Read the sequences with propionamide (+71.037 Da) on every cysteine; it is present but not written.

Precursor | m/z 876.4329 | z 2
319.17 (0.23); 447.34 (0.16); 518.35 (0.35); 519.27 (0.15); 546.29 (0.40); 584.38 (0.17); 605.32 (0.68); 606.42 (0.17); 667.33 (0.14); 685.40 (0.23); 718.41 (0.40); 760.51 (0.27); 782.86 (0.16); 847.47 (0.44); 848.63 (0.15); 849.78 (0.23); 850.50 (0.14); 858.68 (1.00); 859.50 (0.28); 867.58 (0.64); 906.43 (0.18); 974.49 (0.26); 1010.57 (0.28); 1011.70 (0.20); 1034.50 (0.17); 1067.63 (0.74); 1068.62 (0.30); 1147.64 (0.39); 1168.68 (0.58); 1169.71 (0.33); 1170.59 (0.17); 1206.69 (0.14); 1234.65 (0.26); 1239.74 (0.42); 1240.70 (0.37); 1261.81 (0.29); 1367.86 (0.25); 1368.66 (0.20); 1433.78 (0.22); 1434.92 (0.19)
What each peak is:
| m/z | ion |
|---|---|
| 1067.63 | y10 |
| 605.32 | y6 |
| 867.58 | parent-H2O^2+ |
| 1168.68 | y11 |
| 847.47 | y8 |
| 1239.74 | y12 |
| 718.41 | y7 |
| 1147.64 | b11 |
| 1240.70 | y12 13C |
| 518.35 | y5 |
| 1169.71 | y11 13C |
| 1068.62 | y10 13C |
| 1010.57 | y9 |
| 1234.65 | b12 |
| 1367.86 | y13 |
| 685.40 | b7 |
| 319.17 | y3 |
| 1433.78 | b14 |
| 1368.66 | y13 13C |
| 1011.70 | y9 13C |
| 1434.92 | b14 13C |
| 584.38 | b6 |
| 1034.50 | b10 |
| 606.42 | y6 13C |
| 447.34 | y4 |
| 519.27 | y5 13C |
| 848.63 | y8 13C |
| 1206.69 | a12 |
| 667.33 | b7-H2O |
Best match: GLDVQATGYELSAQGSR
ID confidence: firm
Competing matches: none in contention
Mods: none | Theoretical neutral mass: 1750.8486 Da | Error: +1.5 ppm | Matched intensity: 73% | Order taken from the database: G1-V4, G15-R17

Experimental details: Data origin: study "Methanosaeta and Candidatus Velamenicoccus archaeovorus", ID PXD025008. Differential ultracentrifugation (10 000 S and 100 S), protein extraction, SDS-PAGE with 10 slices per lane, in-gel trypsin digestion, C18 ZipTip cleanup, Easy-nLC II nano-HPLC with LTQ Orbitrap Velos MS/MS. The digestion used trypsin. Precursors were fragmented using CID; instrument: LTQ Orbitrap Velos. MS2 resolution: low (0.5 m/z tolerance).